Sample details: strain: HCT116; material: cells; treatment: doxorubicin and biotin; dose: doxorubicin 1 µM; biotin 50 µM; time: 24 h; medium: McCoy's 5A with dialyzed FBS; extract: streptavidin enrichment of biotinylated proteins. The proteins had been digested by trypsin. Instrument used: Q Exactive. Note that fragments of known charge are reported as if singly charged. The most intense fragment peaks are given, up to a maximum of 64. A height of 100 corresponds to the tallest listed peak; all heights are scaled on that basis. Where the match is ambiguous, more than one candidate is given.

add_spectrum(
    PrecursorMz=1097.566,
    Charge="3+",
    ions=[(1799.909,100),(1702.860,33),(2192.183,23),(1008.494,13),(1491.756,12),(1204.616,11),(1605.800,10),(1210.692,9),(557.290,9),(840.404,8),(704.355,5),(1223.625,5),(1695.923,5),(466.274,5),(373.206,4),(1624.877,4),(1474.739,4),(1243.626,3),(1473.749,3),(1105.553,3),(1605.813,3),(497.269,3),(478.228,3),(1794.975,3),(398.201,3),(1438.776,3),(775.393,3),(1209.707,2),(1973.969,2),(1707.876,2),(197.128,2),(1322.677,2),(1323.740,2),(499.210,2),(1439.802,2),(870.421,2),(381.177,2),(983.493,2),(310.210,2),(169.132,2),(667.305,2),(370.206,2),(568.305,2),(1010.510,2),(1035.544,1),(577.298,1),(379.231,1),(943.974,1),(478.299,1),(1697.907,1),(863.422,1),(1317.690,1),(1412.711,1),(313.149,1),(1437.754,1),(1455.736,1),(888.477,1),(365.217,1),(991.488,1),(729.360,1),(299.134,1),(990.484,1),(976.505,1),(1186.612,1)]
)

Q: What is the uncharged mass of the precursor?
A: Evaluating 3 × (m/z − 1.00728) gives 3289.676 Da.

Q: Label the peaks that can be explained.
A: 169.13 (int(PV-CO)); 197.13 (int(PV)); 310.21 (int(PVL)); 313.15 (int(PNT)); 365.22 (int(PAPV)); 373.21 (y3); 381.18 (int(PPAD)); 478.23 (int(PPPAD)); 478.30 (int(PAPVL)); 499.21 (int(PNTGE)); 557.29 (y5); 577.30 (int(PPPADV)); 704.36 (y6); 775.39 (y7); 840.40 (b8); 888.48 (y8); 943.97 (y18 2+); 990.48 (b10-H2O); 991.49 (b10-H2O isotope); 1008.49 (b10); 1035.54 (y9); 1105.55 (b11); 1186.61 (b12-H2O); 1204.62 (b12); 1223.63 (y11); 1317.69 (b13); 1322.68 (y12); 1473.75 (b15-H2O); 1474.74 (b15-NH3); 1491.76 (b15); 1605.81 (y15); 1702.86 (y16); 1799.91 (y17); 1973.97 (y19)

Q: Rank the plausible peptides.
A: ILDPNTGEPAPVLSSPPPADVSTFLAFPSPEK (0.99)